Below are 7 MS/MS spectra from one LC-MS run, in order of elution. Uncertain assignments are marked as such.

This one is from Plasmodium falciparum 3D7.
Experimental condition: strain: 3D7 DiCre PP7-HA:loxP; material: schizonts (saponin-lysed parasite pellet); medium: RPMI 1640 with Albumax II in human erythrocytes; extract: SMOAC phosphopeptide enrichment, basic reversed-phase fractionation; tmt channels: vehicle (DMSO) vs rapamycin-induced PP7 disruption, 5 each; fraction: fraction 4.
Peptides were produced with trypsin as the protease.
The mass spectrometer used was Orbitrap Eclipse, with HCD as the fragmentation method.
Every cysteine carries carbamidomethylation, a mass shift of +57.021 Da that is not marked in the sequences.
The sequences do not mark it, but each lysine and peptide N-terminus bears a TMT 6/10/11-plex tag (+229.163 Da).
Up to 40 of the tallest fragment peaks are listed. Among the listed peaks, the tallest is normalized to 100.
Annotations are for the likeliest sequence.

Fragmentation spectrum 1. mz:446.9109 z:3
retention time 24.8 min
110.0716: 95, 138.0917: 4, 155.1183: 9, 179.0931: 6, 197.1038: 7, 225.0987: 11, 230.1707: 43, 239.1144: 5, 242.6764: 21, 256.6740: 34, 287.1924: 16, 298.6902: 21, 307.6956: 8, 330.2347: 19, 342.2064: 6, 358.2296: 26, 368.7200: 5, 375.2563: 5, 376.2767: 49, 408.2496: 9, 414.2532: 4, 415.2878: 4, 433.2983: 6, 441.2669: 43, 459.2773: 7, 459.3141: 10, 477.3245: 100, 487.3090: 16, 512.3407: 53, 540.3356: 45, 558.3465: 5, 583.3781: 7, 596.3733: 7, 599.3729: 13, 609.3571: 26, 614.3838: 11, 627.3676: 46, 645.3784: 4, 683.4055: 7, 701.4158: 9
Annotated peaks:
* 376.2767 = y1 +K
* 477.3245 = y2 +T
* 614.3838 = y3 +H
* 307.6956 = y3++
* 287.1924 = b1 +G
* 358.2296 = b2 +A
* 459.2773 = b3 +T
* 558.3465 = b4 +V
* 459.3141 = y2-H2O
* 596.3733 = y3-H2O
* 298.6902 = y3-H2O++
* 683.4055 = y4-H3PO4
* 342.2064 = y4-H3PO4++
* 441.2669 = b3-H2O
* 540.3356 = b4-H2O
* 627.3676 = b5-H3PO4
* 330.2347 = a2
* 414.2532 = precursor-H3PO4+++
* 239.1144 = HT internal
* 110.0716 = imm H
* 230.1707 = whole tag
Potential peptides: {"GATVS[Phospho]HTK": 0.70, "GAT[Phospho]VSHTK": 0.30}
Positional isomers that this scan does not fully resolve.

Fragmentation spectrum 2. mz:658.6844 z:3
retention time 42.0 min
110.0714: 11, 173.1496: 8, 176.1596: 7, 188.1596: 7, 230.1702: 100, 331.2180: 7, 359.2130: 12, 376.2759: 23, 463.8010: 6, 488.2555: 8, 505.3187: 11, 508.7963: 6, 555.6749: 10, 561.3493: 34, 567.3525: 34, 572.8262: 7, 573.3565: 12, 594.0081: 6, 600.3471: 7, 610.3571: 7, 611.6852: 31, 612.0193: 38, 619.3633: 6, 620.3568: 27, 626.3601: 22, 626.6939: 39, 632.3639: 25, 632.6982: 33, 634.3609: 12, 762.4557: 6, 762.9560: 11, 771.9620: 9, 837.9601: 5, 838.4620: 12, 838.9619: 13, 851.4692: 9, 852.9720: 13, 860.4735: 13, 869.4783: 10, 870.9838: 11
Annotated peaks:
* 376.2759 = y1 +K
* 505.3187 = y2 +E
* 634.3609 = y3 +E
* 359.2130 = b1 +E
* 488.2555 = b2 +E
* 331.2180 = a1
* 230.1702 = whole tag
Potential peptides: {"EEKTS[Phospho]QVEEK": 0.60, "EEKT[Phospho]SQVEEK": 0.30}
Positional isomers that this scan does not fully resolve.

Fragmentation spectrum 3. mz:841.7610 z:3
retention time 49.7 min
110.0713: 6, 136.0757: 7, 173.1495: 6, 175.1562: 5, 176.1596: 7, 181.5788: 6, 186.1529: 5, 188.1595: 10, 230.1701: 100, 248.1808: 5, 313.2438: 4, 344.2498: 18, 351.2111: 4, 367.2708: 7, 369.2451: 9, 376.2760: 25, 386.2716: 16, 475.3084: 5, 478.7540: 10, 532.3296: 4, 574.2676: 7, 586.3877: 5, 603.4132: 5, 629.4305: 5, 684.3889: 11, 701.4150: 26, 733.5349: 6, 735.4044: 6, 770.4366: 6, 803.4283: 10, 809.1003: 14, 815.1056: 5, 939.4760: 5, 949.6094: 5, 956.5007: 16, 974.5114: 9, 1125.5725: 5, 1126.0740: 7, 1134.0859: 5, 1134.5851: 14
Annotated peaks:
* 376.2760 = y1 +K
* 733.5349 = y2 +K
* 367.2708 = y2++
* 949.6094 = y4 +SE
* 475.3084 = y4++
* 532.3296 = y5++ +N
* 735.4044 = y8++ +EYN
* 386.2716 = b1 +R
* 586.3877 = b3 +IS
* 701.4150 = b4 +D
* 351.2111 = b4++
* 684.3889 = b4-NH3
* 770.4366 = b5-H3PO4
* 956.5007 = b7-H3PO4
* 478.7540 = b7-H3PO4++
* 809.1003 = precursor-H3PO4+++
* 136.0757 = imm Y
* 230.1701 = whole tag
Potential peptides: {"RISDS[Phospho]ADEYNNSEKK": 0.98}
Mods: phosphorylation on S5
Formula: C95[13C]12H175N25[15N]3O39P
Precursor error: -0.4 ppm
Cleavages seen: 8 of 14
Order not fixed by the main ion series: I2-S3, S5-D7, E8-N10, S12-E13

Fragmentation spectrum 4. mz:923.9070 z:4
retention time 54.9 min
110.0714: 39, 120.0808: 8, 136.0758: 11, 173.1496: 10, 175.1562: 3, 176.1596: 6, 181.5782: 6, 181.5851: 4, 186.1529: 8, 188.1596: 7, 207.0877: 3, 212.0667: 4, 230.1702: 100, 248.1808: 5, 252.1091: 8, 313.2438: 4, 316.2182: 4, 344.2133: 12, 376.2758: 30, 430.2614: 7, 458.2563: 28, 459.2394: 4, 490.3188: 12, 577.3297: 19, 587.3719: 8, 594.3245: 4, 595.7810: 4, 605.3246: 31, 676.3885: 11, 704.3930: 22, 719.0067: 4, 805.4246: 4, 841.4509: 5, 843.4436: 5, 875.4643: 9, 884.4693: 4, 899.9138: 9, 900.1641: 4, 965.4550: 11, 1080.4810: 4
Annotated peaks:
* 376.2758 = y1 +K
* 490.3188 = y2 +N
* 676.3885 = y4 +GE
* 805.4246 = y5 +E
* 965.4550 = y6 +C
* 1080.4810 = y7 +D
* 719.0067 = y16+++
* 344.2133 = b1 +N
* 458.2563 = b2 +N
* 605.3246 = b3 +F
* 704.3930 = b4 +V
* 841.4509 = b5 +H
* 316.2182 = a1
* 430.2614 = a2
* 577.3297 = a3
* 252.1091 = HN internal
* 110.0714 = imm H
* 120.0808 = imm F
* 136.0758 = imm Y
* 230.1702 = whole tag
Potential peptides: {"NNFVHNGES[Phospho]DDERNEAGRYVDCEGENK": 0.75, "NNFVHNGESDDERNEAGRY[Phospho]VDCEGENK": 0.15}
Positional isomers that this scan does not fully resolve.

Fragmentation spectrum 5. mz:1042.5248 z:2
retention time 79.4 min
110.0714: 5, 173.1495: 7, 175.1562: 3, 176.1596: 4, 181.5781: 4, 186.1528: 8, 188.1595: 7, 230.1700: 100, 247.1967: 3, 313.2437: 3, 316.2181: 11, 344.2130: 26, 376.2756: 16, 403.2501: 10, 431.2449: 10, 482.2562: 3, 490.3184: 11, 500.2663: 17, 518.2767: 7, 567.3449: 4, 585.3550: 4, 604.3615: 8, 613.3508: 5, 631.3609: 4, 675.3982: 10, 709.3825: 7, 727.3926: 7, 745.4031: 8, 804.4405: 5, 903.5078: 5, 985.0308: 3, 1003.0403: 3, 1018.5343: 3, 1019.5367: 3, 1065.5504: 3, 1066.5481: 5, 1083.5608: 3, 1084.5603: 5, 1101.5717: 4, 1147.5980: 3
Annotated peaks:
* 376.2756 = y1 +K
* 490.3184 = y2 +N
* 604.3615 = y3 +N
* 675.3982 = y4 +A
* 804.4405 = y5 +E
* 903.5078 = y6 +V
* 1018.5343 = y7 +D
* 344.2130 = b1 +N
* 431.2449 = b2 +S
* 500.2663 = b3-H3PO4
* 613.3508 = b4-H3PO4
* 727.3926 = b5-H3PO4
* 1083.5608 = b8-H3PO4
* 316.2181 = a1
* 403.2501 = a2
* 230.1700 = whole tag
* 1019.5367 = y7 isotope
Potential peptides: {"NSS[Phospho]LNIQDVEANNK": 0.98}
Mods: phosphorylation on S3
Formula: C78[13C]8H145N22[15N]2O33P
Precursor error: -0.1 ppm
Cleavages seen: 9 of 13
Order not fixed by the main ion series: S3-Q7

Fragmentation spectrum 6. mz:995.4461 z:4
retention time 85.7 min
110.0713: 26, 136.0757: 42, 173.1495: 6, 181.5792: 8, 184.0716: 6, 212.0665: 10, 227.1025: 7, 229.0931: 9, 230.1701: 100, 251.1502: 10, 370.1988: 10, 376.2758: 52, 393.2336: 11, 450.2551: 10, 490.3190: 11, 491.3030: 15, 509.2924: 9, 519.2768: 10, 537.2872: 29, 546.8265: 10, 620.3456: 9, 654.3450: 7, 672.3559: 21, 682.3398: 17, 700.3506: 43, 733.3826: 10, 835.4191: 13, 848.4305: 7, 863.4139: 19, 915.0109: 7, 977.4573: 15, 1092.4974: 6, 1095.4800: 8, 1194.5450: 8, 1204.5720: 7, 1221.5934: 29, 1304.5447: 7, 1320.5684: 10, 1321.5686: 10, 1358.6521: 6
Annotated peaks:
* 376.2758 = y1 +K
* 491.3030 = y2 +D
* 620.3456 = y3 +E
* 848.4305 = y5 +NN
* 1221.5934 = y8 +PEF
* 1358.6521 = y9 +H
* 393.2336 = b1 +Y
* 450.2551 = b2 +G
* 537.2872 = b3 +S
* 700.3506 = b4 +Y
* 863.4139 = b5 +Y
* 977.4573 = b6 +N
* 1320.5684 = b9 +NND
* 1204.5720 = y8-NH3
* 519.2768 = b3-H2O
* 682.3398 = b4-H2O
* 509.2924 = a3
* 672.3559 = a4
* 835.4191 = a5
* 227.1025 = PE internal
* 229.0931 = NN internal
* 251.1502 = IH internal
* 110.0713 = imm H
* 136.0757 = imm Y
* 230.1701 = whole tag
* 1321.5686 = b9 isotope
Potential peptides: {"YGSYYNNNDIS[Phospho]NSNNNNIHLHPEFNNEDK": 0.50, "YGSYYNNNDISNS[Phospho]NNNNIHLHPEFNNEDK": 0.40}
Positional isomers that this scan does not fully resolve.

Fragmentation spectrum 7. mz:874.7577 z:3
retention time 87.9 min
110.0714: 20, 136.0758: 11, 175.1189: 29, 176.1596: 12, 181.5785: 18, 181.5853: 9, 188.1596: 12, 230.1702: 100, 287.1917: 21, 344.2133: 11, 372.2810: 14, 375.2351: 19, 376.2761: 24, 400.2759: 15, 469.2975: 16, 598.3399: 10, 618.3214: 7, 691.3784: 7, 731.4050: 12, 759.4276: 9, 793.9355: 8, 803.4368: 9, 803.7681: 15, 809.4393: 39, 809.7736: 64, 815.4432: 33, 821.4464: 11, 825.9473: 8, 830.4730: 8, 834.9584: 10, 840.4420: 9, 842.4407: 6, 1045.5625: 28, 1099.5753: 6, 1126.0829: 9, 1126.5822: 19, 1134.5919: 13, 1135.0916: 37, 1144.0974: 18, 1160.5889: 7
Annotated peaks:
* 175.1189 = y1 +R
* 375.2351 = y3 +SL
* 618.3214 = y5 +NE
* 731.4050 = y6 +I
* 830.4730 = y7 +V
* 1045.5625 = y9 +NT
* 1160.5889 = y10 +D
* 759.4276 = y11++ +K
* 287.1917 = b1 +G
* 400.2759 = b2 +L
* 793.9355 = y12-H3PO4++
* 469.2975 = b3-H3PO4
* 598.3399 = b4-H3PO4
* 840.4420 = b6-H3PO4
* 372.2810 = a2
* 230.1702 = whole tag
Potential peptides: {"GLS[Phospho]EQNS[Phospho]KDNTVINESLR": 0.99}
Mods: phosphorylation on S3 and phosphorylation on S7
Formula: C97[13C]8H180N28[15N]2O43P2
Precursor error: +0.3 ppm
Cleavages seen: 10 of 17
Order not fixed by the main ion series: S3-S7, N10-T11, N14-E15, S16-L17